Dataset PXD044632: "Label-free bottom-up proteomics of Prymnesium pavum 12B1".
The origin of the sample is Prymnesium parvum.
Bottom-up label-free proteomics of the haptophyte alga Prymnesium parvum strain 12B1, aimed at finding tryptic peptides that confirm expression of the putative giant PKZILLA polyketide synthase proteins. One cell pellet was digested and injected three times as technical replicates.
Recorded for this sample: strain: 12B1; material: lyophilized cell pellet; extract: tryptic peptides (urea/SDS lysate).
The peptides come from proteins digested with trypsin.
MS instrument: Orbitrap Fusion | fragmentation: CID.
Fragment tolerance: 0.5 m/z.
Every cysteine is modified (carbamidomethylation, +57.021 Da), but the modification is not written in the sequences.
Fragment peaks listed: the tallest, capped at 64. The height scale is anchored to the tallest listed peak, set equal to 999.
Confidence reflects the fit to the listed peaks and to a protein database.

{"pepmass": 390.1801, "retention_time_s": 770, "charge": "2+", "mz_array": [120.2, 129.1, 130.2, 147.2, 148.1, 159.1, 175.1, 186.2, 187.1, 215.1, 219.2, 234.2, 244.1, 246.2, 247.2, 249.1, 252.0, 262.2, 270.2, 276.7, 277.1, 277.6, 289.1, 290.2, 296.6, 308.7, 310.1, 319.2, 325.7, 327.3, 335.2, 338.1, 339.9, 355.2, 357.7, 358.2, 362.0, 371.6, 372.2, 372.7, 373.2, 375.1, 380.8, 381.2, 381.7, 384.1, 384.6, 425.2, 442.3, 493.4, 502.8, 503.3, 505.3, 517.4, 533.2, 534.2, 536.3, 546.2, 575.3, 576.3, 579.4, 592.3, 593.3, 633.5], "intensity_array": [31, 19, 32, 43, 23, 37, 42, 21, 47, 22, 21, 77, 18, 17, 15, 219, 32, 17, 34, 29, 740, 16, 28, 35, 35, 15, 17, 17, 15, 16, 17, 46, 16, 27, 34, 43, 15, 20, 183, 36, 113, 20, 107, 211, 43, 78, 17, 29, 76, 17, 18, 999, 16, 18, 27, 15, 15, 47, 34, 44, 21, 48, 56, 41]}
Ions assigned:
y1-NH3 130.2
y1 147.2
y2 234.2
a2 249.1
b2 277.1
parent-H2O 2+ 381.2
y5 503.3
b5 546.2
Leading candidate: FEPGDSK
Posterior probability: 65%
Other candidates: something else (confidence 35%)
Neutral mass: 778.346 Da